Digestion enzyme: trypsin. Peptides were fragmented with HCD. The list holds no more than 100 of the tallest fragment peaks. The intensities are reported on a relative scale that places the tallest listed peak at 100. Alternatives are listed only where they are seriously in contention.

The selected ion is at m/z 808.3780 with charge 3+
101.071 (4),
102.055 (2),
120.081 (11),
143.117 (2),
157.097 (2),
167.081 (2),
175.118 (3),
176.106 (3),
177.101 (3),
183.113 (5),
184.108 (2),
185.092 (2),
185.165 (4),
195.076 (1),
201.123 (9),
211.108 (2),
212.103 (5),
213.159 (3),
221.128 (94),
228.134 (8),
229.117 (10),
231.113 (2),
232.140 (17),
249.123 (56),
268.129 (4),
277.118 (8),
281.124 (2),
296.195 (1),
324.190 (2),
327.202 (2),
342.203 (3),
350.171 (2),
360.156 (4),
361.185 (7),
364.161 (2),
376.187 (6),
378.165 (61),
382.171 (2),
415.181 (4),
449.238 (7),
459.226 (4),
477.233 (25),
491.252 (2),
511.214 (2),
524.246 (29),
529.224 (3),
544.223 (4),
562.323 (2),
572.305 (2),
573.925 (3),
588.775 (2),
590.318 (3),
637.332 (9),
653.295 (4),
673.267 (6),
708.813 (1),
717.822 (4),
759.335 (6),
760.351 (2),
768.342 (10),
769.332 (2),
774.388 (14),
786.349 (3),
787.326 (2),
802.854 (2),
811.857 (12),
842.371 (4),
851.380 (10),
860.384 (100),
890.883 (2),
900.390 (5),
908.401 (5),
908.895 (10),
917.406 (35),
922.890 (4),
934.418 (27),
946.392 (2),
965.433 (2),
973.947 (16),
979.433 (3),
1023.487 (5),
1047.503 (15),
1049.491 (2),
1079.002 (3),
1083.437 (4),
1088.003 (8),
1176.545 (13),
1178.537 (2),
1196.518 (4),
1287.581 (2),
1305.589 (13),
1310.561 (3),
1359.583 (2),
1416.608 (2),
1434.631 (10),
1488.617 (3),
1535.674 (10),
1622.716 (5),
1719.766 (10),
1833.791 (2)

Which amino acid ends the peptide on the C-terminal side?
Arginine (R).

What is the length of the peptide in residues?
Residue count: 20.

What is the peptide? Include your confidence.
TFEVINPSTEEEIC(cam)HIYEGR
Confidence in the match: 99%

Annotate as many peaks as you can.
y14++	860.38
a2	221.13
b3	378.17
b2	249.12
y15++	917.41
y4	524.25
y7	934.42
b4	477.23
y2	232.14
y16++	973.95
y8	1047.50
y6	774.39
y10	1305.59
y9	1176.55
y13++	811.86
imm(F)	120.08
y15-NH3++	908.90
y14-H2O++	851.38
y14	1719.77
internal-EV	229.12
y12++	768.34
y11	1434.63
y12	1535.67
y5	637.33
internal-EV-CO	201.12
internal-FE	277.12
internal-IN	228.13
y18++	1088.00
y3	361.19
a4	449.24
y12-H2O++	759.34
internal-PSTEEE	673.27
internal-FEV	376.19
y17++	1023.49
y13	1622.72
internal-NP	212.10
y15-H2O++	908.40
b4-H2O	459.23
internal-PSTE	415.18
internal-PSTEE	544.22
y10++	653.30
internal-VI-CO	185.17
y11++	717.82
b3-H2O	360.16
internal-EVI	342.20
b5	590.32
internal-VI	213.16
y1	175.12
y18-H2O++	1079.00
y13-H2O++	802.85
internal-VIN	327.20
imm(E)	102.06
internal-PS	185.09
internal-EV-H2O	211.11
a5	562.32
b2-H2O	231.11
b5-H2O	572.31
a3	350.17
internal-EVI-H2O	324.19
internal-PS-CO	157.10
y15	1833.79
internal-NP-CO	184.11
y11-H2O	1416.61
y16-NH3++	965.43
b12-NH3	1359.58
y9++	588.78
internal-PS-H2O	167.08
y10-H2O	1287.58
y11-H2O++	708.81

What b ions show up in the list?
b2, b3, b4 and b5.